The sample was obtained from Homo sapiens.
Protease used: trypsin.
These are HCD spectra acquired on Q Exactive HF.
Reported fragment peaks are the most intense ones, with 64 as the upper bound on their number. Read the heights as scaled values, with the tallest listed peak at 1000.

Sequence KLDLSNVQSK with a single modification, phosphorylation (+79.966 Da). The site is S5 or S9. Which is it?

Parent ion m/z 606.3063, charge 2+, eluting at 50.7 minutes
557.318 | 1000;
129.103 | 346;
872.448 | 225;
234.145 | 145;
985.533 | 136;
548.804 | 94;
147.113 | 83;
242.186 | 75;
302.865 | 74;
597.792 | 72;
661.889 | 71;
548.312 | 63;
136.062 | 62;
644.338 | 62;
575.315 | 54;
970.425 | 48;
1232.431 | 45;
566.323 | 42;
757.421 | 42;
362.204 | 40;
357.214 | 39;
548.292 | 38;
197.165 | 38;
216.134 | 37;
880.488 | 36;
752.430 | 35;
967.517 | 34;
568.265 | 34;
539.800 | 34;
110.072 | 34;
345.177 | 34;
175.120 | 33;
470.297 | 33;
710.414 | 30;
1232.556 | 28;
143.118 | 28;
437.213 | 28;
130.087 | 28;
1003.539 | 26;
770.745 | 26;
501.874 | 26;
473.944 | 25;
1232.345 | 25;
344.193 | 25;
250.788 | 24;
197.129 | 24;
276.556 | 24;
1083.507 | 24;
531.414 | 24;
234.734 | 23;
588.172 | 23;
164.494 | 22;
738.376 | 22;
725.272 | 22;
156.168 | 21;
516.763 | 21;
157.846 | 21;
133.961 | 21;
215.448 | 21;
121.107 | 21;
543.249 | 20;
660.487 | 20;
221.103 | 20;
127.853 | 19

Result: site S5, KLDLS(ph)NVQSK. It is S5, and not S9, that fits y2 at 234.145, y3 at 362.204 and y5 at 575.315.

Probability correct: 99%
Identified fragments:
- y1, 147.11
- y2, 234.15
- y3, 362.20
- y5, 575.32
- y8, 970.43
- y9, 1083.51
- b2, 242.19
- b3, 357.21
- b4, 470.30
- y1-H2O, 129.10
- y1-NH3, 130.09
- y2-H2O, 216.13
- y3-H2O, 344.19
- y3-NH3, 345.18
- y6-H3PO4, 644.34
- y7-H3PO4, 757.42
- y8-H3PO4, 872.45
- y9-H3PO4, 985.53
- b7-H3PO4, 752.43
- b8-H3PO4, 880.49
- b9-H3PO4, 967.52
- precursor-H3PO4++, 557.32
- precursor-NH3++, 597.79